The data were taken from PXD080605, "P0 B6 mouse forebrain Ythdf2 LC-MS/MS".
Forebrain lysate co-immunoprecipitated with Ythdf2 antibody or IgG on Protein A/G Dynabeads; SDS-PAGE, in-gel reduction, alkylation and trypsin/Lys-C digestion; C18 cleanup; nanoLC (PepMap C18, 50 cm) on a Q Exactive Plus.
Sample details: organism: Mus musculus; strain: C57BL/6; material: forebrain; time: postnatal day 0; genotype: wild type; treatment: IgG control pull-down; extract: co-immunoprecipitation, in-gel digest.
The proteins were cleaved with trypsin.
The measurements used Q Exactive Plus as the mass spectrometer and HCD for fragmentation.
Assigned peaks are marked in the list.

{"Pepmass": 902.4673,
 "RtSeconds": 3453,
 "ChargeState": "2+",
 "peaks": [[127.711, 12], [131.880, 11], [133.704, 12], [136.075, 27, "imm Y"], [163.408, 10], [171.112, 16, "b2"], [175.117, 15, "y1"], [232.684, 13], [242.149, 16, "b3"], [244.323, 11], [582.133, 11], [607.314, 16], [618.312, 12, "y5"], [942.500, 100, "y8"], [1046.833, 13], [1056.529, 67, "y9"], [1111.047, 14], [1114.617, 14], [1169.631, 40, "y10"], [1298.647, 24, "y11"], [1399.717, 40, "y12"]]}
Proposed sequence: LGAYTEINPQVD(+57.02)TGIR
Confidence: 0.70